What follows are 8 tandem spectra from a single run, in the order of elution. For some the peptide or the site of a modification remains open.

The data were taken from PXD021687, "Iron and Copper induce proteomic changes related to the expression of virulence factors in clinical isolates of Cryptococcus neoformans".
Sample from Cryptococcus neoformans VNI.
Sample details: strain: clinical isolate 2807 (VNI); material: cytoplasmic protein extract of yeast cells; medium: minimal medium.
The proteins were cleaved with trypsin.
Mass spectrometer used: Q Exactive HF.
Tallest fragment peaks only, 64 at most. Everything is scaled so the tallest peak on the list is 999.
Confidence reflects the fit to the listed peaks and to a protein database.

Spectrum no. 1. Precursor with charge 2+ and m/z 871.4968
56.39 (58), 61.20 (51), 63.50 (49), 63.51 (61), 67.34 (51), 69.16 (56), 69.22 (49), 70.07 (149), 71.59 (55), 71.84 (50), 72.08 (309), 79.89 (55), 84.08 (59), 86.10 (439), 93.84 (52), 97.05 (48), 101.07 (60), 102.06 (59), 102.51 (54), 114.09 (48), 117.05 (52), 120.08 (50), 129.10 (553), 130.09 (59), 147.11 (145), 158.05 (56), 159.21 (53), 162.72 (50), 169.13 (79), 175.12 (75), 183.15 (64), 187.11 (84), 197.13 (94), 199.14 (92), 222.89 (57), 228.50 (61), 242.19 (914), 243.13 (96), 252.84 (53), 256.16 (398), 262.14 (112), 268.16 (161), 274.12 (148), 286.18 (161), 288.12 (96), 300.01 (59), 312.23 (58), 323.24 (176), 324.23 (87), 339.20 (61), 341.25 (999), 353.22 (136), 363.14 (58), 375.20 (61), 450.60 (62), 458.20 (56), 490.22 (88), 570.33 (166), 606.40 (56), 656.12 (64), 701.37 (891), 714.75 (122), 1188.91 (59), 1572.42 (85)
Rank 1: LKVPPAIAQFSNTLDK
Estimated probability: 90%
Modified residues: none
Precursor neutral mass: 1740.979 Da
Residues the ladder does not order: L1-K2, P4-A6, I7-L14
Assignments:
56.39 58 ?
61.20 51 ?
63.50 49 ?
63.51 61 ?
67.34 51 ?
69.16 56 ?
69.22 49 ?
70.07 149 imm(P)
71.59 55 ?
71.84 50 ?
72.08 309 imm(V)
79.89 55 ?
84.08 59 imm(K-17)
86.10 439 imm(L/I)
93.84 52 ?
97.05 48 ?
101.07 60 imm(Q)
102.06 59 ?
102.51 54 ?
114.09 48 ?
117.05 52 ?
120.08 50 imm(F)
129.10 553 y1-18
130.09 59 y1-17
147.11 145 y1
158.05 56 ?
159.21 53 ?
162.72 50 ?
169.13 79 int(VP-28)
175.12 75 ?
183.15 64 ?
187.11 84 ?
197.13 94 int(VP)
199.14 92 ?
222.89 57 ?
228.50 61 ?
242.19 914 b2
243.13 96 ?
252.84 53 ?
256.16 398 int(AIA)
262.14 112 y2
268.16 161 ?
274.12 148 ?
286.18 161 ?
288.12 96 ?
300.01 59 ?
312.23 58 ?
323.24 176 b3-18
324.23 87 b3-17
339.20 61 ?
341.25 999 b3
353.22 136 int(PAIA)
363.14 58 ?
375.20 61 ?
450.60 62 ?
458.20 56 ?
490.22 88 ?
570.33 166 ?
606.40 56 b6
656.12 64 ?
701.37 891 y13^2
714.75 122 ?
1188.91 59 ?
1572.42 85 ?

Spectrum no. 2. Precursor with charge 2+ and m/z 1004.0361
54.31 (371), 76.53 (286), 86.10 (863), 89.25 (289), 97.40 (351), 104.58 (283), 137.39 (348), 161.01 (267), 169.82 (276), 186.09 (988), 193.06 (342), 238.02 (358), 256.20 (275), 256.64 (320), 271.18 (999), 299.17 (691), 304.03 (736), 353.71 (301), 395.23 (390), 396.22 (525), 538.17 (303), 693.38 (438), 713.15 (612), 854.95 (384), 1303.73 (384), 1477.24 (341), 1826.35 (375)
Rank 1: GGALPPSIAVTVAAVNGENNR
Estimated probability: 60%
Precursor neutral mass: 2006.058 Da
Assignments:
54.31 371 ?
76.53 286 ?
86.10 863 imm(L/I)
89.25 289 ?
97.40 351 ?
104.58 283 ?
137.39 348 ?
161.01 267 ?
169.82 276 ?
186.09 988 b3
193.06 342 ?
238.02 358 ?
256.20 275 ?
256.64 320 ?
271.18 999 a4
299.17 691 b4
304.03 736 ?
353.71 301 ?
395.23 390 int(LPPS)
396.22 525 b5
538.17 303 ?
693.38 438 ?
713.15 612 ?
854.95 384 y17^2
1303.73 384 ?
1477.24 341 ?
1826.35 375 ?

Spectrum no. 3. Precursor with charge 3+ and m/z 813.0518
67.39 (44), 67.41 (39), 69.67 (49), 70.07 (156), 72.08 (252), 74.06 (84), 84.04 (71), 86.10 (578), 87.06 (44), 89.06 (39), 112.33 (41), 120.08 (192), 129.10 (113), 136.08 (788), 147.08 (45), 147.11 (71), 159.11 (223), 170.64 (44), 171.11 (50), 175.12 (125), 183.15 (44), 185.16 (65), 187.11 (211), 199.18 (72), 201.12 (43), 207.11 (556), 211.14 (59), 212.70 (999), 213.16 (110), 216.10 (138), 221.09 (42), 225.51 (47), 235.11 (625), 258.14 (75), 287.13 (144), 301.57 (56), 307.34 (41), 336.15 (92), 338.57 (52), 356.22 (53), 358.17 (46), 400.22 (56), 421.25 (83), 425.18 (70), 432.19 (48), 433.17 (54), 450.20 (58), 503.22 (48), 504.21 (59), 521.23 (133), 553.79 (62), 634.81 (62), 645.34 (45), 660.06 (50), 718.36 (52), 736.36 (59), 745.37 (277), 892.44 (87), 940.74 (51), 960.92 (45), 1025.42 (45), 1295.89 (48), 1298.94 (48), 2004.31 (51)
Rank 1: YATNALGTGDHETPLSIC(cam)DFVR
Estimated probability: 90%
Modified residues: carbamidomethylation on C18
Precursor neutral mass: 2436.134 Da
Residues the ladder does not order: Y1-A2, L6-T13, P14-D19, F20-V21
Assignments:
67.39 44 ?
67.41 39 ?
69.67 49 ?
70.07 156 imm(P)
72.08 252 imm(V)
74.06 84 imm(T)
84.04 71 imm(E-18)
86.10 578 imm(L/I)
87.06 44 imm(N)
89.06 39 ?
112.33 41 ?
120.08 192 imm(F)
129.10 113 ?
136.08 788 imm(Y)
147.08 45 ?
147.11 71 ?
159.11 223 ?
170.64 44 ?
171.11 50 int(LG)
175.12 125 y1
183.15 44 int(PL-28)
185.16 65 ?
187.11 211 ?
199.18 72 ?
201.12 43 int(LS)
207.11 556 a2
211.14 59 int(PL)
212.70 999 ?
213.16 110 ?
216.10 138 int(TN)
221.09 42 ?
225.51 47 ?
235.11 625 b2
258.14 75 ?
287.13 144 int(ATN)
301.57 56 ?
307.34 41 ?
336.15 92 b3
338.57 52 ?
356.22 53 ?
358.17 46 int(ATNA)
400.22 56 int(TNAL)
421.25 83 y3
425.18 70 ?
432.19 48 b4-18
433.17 54 b4-17
450.20 58 b4
503.22 48 b5-18
504.21 59 b5-17
521.23 133 b5
553.79 62 y9^2
634.81 62 ?
645.34 45 ?
660.06 50 ?
718.36 52 ?
736.36 59 ?
745.37 277 ?
892.44 87 ?
940.74 51 ?
960.92 45 ?
1025.42 45 ?
1295.89 48 ?
1298.94 48 ?
2004.31 51 ?

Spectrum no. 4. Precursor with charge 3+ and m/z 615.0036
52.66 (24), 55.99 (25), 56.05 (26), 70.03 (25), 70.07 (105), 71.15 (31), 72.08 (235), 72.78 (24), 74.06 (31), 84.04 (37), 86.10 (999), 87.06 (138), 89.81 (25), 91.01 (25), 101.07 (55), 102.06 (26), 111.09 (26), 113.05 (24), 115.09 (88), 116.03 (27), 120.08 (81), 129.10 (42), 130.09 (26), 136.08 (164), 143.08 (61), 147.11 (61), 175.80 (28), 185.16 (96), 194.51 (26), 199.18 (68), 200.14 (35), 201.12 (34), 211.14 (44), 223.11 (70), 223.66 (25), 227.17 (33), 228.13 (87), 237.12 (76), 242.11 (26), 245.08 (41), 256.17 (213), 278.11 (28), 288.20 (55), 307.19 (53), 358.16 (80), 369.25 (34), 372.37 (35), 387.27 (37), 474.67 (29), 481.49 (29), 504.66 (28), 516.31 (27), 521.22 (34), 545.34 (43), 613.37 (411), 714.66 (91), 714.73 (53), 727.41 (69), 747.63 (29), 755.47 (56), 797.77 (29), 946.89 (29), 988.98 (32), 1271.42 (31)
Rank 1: AALIDELYNLNPEVLR
Estimated probability: 99%
Modified residues: none
Precursor neutral mass: 1841.989 Da
Residues the ladder does not order: D5-L10, L15-R16
Assignments:
52.66 24 ?
55.99 25 ?
56.05 26 ?
70.03 25 ?
70.07 105 imm(P)
71.15 31 ?
72.08 235 imm(V)
72.78 24 ?
74.06 31 ?
84.04 37 imm(E-18)
86.10 999 imm(L/I)
87.06 138 imm(N)
89.81 25 ?
91.01 25 ?
101.07 55 ?
102.06 26 imm(E)
111.09 26 ?
113.05 24 ?
115.09 88 a2
116.03 27 ?
120.08 81 ?
129.10 42 ?
130.09 26 ?
136.08 164 imm(Y)
143.08 61 b2
147.11 61 ?
175.80 28 ?
185.16 96 ?
194.51 26 ?
199.18 68 int(LI-28)
200.14 35 int(NL-28)
201.12 34 ?
211.14 44 ?
223.11 70 ?
223.66 25 ?
227.17 33 int(LI)
228.13 87 int(NL)
237.12 76 ?
242.11 26 ?
245.08 41 int(DE)
256.17 213 b3
278.11 28 int(YN)
288.20 55 y2
307.19 53 y5^2
358.16 80 int(IDE)
369.25 34 b4
372.37 35 ?
387.27 37 y3
474.67 29 ?
481.49 29 ?
504.66 28 ?
516.31 27 y4
521.22 34 int(DELY)
545.34 43 ?
613.37 411 y5
714.66 91 ?
714.73 53 ?
727.41 69 y6
747.63 29 ?
755.47 56 ?
797.77 29 ?
946.89 29 ?
988.98 32 ?
1271.42 31 ?

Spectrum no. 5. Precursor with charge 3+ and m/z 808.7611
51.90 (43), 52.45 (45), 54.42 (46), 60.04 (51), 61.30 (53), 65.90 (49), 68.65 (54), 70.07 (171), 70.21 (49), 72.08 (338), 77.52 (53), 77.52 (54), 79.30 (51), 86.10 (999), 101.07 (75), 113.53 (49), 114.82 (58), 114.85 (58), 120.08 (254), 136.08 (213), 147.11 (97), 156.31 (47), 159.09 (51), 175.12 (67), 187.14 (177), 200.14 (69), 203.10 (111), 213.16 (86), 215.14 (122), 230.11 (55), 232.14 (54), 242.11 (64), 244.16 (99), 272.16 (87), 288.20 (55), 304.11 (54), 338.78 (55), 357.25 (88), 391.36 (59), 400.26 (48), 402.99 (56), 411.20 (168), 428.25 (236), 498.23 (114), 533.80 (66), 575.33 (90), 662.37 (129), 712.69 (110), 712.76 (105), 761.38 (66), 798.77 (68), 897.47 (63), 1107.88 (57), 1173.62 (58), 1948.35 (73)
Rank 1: TIGIGPVTAQQALDYSFSGVMLR
Estimated probability: 90%
Modified residues: none
Precursor neutral mass: 2423.261 Da
Residues the ladder does not order: T1-I2, I4-F17, G19-M21
Assignments:
51.90 43 ?
52.45 45 ?
54.42 46 ?
60.04 51 imm(S)
61.30 53 ?
65.90 49 ?
68.65 54 ?
70.07 171 imm(P)
70.21 49 ?
72.08 338 imm(V)
77.52 53 ?
77.52 54 ?
79.30 51 ?
86.10 999 imm(L/I)
101.07 75 imm(Q)
113.53 49 ?
114.82 58 ?
114.85 58 ?
120.08 254 imm(F)
136.08 213 imm(Y)
147.11 97 ?
156.31 47 ?
159.09 51 ?
175.12 67 y1
187.14 177 a2
200.14 69 ?
203.10 111 ?
213.16 86 ?
215.14 122 b2
230.11 55 ?
232.14 54 ?
242.11 64 ?
244.16 99 a3
272.16 87 b3
288.20 55 y2
304.11 54 ?
338.78 55 ?
357.25 88 ?
391.36 59 ?
400.26 48 ?
402.99 56 ?
411.20 168 ?
428.25 236 ?
498.23 114 ?
533.80 66 ?
575.33 90 y5
662.37 129 y6
712.69 110 ?
712.76 105 ?
761.38 66 ?
798.77 68 ?
897.47 63 ?
1107.88 57 ?
1173.62 58 ?
1948.35 73 ?

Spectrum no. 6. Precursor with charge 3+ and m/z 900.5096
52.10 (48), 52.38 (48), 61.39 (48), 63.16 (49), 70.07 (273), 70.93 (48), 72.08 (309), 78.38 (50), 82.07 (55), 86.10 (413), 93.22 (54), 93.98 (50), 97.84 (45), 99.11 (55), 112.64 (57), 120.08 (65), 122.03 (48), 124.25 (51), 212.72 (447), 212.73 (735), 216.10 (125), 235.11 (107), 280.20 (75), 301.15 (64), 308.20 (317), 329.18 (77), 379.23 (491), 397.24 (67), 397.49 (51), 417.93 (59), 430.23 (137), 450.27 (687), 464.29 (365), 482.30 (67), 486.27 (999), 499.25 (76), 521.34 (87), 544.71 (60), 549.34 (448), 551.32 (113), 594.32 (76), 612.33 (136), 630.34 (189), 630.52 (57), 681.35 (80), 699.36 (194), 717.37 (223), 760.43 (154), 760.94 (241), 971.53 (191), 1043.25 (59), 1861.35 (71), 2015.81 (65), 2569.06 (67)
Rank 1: SQLTSLSPPLGVPPLAAVPPFTTVGPR
Estimated probability: 90%
Modified residues: none
Precursor neutral mass: 2698.507 Da
Residues the ladder does not order: S1-Q2, S5-L6, P8-V12, P13-V18, P19-R27
Assignments:
52.10 48 ?
52.38 48 ?
61.39 48 ?
63.16 49 ?
70.07 273 imm(P)
70.93 48 ?
72.08 309 imm(V)
78.38 50 ?
82.07 55 ?
86.10 413 imm(L/I)
93.22 54 ?
93.98 50 ?
97.84 45 ?
99.11 55 ?
112.64 57 ?
120.08 65 imm(F)
122.03 48 ?
124.25 51 ?
212.72 447 ?
212.73 735 ?
216.10 125 b2
235.11 107 ?
280.20 75 ?
301.15 64 ?
308.20 317 int(PPL)
329.18 77 b3
379.23 491 int(PPLA)
397.24 67 ?
397.49 51 ?
417.93 59 ?
430.23 137 b4
450.27 687 int(PPLAA)
464.29 365 int(PPLGV)
482.30 67 ?
486.27 999 y9^2
499.25 76 b5-18
521.34 87 ?
544.71 60 ?
549.34 448 int(PPLAAV)
551.32 113 ?
594.32 76 ?
612.33 136 b6-18
630.34 189 b6
630.52 57 ?
681.35 80 ?
699.36 194 b7-18
717.37 223 b7
760.43 154 y15^2
760.94 241 y15^2 iso1
971.53 191 y9
1043.25 59 ?
1861.35 71 ?
2015.81 65 ?
2569.06 67 ?

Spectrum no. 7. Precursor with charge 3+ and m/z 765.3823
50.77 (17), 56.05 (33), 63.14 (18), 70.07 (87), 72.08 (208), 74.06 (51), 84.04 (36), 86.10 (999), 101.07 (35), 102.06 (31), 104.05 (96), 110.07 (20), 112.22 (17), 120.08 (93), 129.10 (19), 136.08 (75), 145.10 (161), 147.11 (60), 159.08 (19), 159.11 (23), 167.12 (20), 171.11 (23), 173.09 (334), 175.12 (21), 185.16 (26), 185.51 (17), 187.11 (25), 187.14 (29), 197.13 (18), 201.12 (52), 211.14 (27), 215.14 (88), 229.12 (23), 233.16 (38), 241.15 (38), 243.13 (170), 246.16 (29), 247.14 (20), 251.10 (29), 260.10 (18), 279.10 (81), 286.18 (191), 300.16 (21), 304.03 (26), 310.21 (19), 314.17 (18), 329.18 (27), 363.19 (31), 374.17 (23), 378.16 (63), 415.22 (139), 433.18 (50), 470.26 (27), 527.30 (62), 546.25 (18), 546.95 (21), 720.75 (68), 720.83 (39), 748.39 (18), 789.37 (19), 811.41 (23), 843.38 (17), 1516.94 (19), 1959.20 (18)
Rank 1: TAIEMGASIQGIVAYTSTHTDK
Estimated probability: 90%
Modified residues: none
Precursor neutral mass: 2293.125 Da
Residues the ladder does not order: T1-A2, G6-Y15, T16-H19, T20-D21
Assignments:
50.77 17 ?
56.05 33 ?
63.14 18 ?
70.07 87 ?
72.08 208 imm(V)
74.06 51 y1^2
84.04 36 imm(E-18)
86.10 999 imm(L/I)
101.07 35 imm(Q)
102.06 31 imm(E)
104.05 96 imm(M)
110.07 20 imm(H)
112.22 17 ?
120.08 93 ?
129.10 19 y1-18
136.08 75 imm(Y)
145.10 161 a2
147.11 60 y1
159.08 19 int(AS)
159.11 23 ?
167.12 20 ?
171.11 23 int(GI)
173.09 334 b2
175.12 21 ?
185.16 26 ?
185.51 17 ?
187.11 25 ?
187.14 29 ?
197.13 18 ?
201.12 52 int(SI)
211.14 27 ?
215.14 88 int(IE-28)
229.12 23 ?
233.16 38 ?
241.15 38 ?
243.13 170 int(IE)
246.16 29 ?
247.14 20 ?
251.10 29 ?
260.10 18 int(MGA)
279.10 81 ?
286.18 191 b3
300.16 21 ?
304.03 26 ?
310.21 19 ?
314.17 18 int(AIE)
329.18 27 int(SIQ)
363.19 31 y3
374.17 23 int(IEM)
378.16 63 ?
415.22 139 b4
433.18 50 ?
470.26 27 ?
527.30 62 ?
546.25 18 b5
546.95 21 ?
720.75 68 ?
720.83 39 ?
748.39 18 ?
789.37 19 y7
811.41 23 ?
843.38 17 ?
1516.94 19 ?
1959.20 18 ?

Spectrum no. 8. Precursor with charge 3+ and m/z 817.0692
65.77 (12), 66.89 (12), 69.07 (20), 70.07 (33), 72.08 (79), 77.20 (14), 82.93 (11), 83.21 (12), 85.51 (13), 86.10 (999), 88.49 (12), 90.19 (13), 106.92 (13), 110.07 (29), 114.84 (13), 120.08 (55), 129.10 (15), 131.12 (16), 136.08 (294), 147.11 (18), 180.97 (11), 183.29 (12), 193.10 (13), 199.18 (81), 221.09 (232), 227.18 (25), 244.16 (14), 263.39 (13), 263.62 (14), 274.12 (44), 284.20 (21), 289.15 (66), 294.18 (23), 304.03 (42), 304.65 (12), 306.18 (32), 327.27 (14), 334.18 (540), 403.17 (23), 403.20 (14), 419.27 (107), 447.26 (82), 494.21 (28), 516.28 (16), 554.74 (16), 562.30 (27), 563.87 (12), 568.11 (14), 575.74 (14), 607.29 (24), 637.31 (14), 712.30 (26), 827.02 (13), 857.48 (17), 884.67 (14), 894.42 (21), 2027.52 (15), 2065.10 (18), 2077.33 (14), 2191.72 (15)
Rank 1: YGIIC(cam)LEDLVHEIATC(cam)GPNFK
Estimated probability: 90%
Modified residues: carbamidomethylation on C5 and carbamidomethylation on C16
Precursor neutral mass: 2448.186 Da
Residues the ladder does not order: Y1-G2, L6-V10, H11-I13, A14-C16, G17-N19
Assignments:
65.77 12 ?
66.89 12 ?
69.07 20 ?
70.07 33 imm(P)
72.08 79 imm(V)
77.20 14 ?
82.93 11 ?
83.21 12 ?
85.51 13 ?
86.10 999 imm(L/I)
88.49 12 ?
90.19 13 ?
106.92 13 ?
110.07 29 imm(H)
114.84 13 ?
120.08 55 imm(F)
129.10 15 y1-18
131.12 16 ?
136.08 294 imm(Y)
147.11 18 y1
180.97 11 ?
183.29 12 ?
193.10 13 a2
199.18 81 int(II-28)
221.09 232 b2
227.18 25 int(II)
244.16 14 ?
263.39 13 ?
263.62 14 ?
274.12 44 int(IC(cam))
284.20 21 int(GII)
289.15 66 ?
294.18 23 y2
304.03 42 ?
304.65 12 ?
306.18 32 a3
327.27 14 ?
334.18 540 b3
403.17 23 int(C(cam)LE)
403.20 14 ?
419.27 107 a4
447.26 82 b4
494.21 28 ?
516.28 16 ?
554.74 16 ?
562.30 27 y5
563.87 12 ?
568.11 14 ?
575.74 14 ?
607.29 24 b5
637.31 14 y11^2
712.30 26 ?
827.02 13 ?
857.48 17 ?
884.67 14 ?
894.42 21 y8
2027.52 15 ?
2065.10 18 ?
2077.33 14 ?
2191.72 15 ?